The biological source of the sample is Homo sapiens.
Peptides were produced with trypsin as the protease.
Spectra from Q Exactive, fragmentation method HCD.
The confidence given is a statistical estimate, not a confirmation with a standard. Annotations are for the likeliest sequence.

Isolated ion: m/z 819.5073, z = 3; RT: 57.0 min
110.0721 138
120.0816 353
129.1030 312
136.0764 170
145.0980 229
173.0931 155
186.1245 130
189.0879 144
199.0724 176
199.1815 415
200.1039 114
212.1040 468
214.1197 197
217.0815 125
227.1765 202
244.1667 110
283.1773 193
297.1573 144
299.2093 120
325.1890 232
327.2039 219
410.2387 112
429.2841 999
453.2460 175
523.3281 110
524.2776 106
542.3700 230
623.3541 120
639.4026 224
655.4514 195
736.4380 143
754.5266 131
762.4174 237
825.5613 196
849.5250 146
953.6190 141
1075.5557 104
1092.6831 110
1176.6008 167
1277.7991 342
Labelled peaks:
429.2841	y3
199.1815	a2
1277.7991	y11
129.1030	y1-H2O
325.1890	int. LPN
542.3700	y4
639.4026	y11++
327.2039	int. LGGV
227.1765	b2
214.1197	int. GGV
825.5613	y7
655.4514	y5
453.2460	int. PNIQ
953.6190	y8
754.5266	y6
623.3541	int. PNIQAV
523.3281	b6-H2O
Top hit: LLGGVTIAQGGVLPNIQAVLLPK(cam)K (uncertain)